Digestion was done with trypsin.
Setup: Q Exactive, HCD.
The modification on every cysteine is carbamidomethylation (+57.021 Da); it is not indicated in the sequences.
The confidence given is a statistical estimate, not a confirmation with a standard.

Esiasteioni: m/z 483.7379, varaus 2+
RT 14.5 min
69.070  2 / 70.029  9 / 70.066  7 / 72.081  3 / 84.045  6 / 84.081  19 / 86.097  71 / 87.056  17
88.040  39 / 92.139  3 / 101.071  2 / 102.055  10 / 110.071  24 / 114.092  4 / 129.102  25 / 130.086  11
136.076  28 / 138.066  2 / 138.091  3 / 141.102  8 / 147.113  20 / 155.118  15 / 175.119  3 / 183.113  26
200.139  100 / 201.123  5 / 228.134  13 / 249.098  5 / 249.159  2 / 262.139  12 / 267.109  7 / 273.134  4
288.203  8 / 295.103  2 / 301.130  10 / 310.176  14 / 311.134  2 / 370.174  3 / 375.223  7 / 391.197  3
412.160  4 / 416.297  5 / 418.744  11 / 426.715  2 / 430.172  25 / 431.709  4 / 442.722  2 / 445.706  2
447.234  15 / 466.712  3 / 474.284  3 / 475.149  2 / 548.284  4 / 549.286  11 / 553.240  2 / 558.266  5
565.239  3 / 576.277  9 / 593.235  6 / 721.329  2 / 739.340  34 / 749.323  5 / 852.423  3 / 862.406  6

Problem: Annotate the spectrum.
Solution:
Imm-E-18 84.05
Imm-K-17 84.08
Imm-L/I 86.10
a1 87.06
Imm-E 102.06
Imm-H 110.07
y1-18 129.10
y1-17 130.09
Imm-Y 136.08
y1 147.11
a2 200.14
b2 228.13
int. EH-18 249.10
int. EH 267.11
int. HY-28 273.13
int. HY 301.13
y2 310.18
y5^2 370.17
b3 391.20
int. YEH-18 412.16
y6^2 426.72
int. YEH 430.17
y3 447.23
y4-18 558.27
y4 576.28
int. YEHY 593.24
y5-18 721.33
y5 739.34
y6 852.42

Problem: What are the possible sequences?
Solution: NLYEHYK - firm, 99%

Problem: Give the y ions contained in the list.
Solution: y1, y2, y3, y4, y5 and y6.

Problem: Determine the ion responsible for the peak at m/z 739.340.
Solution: The peak at m/z 739.340 is assigned to y5, which represents the last 5 residues (YEHYK), charge 1+.

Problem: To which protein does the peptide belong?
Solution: Peptidase M16 domain protein (Cthe_0986, A3DE39, Acetivibrio thermocellus), residues 194 to 200.